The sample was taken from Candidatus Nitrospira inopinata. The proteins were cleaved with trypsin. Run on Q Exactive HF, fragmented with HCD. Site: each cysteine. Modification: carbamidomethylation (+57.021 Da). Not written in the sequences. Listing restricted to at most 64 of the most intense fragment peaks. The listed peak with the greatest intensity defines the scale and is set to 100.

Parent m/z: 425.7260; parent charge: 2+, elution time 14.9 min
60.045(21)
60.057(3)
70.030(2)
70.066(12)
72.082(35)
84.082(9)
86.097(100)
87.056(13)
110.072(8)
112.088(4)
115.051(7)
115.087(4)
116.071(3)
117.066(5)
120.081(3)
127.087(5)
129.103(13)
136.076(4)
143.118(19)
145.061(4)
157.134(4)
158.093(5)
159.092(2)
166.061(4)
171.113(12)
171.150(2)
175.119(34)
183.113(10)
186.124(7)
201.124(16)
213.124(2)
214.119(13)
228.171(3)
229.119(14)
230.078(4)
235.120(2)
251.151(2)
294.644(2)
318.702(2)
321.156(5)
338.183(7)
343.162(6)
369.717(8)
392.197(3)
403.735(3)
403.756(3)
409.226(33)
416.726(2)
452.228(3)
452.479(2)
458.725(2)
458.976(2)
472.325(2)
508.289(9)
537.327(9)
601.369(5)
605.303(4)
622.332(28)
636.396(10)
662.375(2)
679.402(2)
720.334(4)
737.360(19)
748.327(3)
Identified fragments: y1 = 175.12, y2 = 338.18, y4 = 508.29, y5 = 622.33, y6 = 737.36, b2 = 229.12, b3 = 343.16, y1-NH3 = 158.09, y2-NH3 = 321.16, y3-NH3 = 392.20, y5-NH3 = 605.30, y6-NH3 = 720.33, a2 = 201.12, int. VA-CO = 143.12, int. VA = 171.11, int. NV-CO = 186.12, int. NV = 214.12, int. DN = 230.08, immonium V = 72.08, immonium L/I = 86.10, immonium N = 87.06, immonium R-NH3 = 112.09, immonium Y = 136.08
First choice: LDNVAYR (99%)
Modified residues: none
Calculated mass: 849.4345 Da
Precursor error: +3.5 ppm
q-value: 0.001
Measured neutral mass: 849.437 Da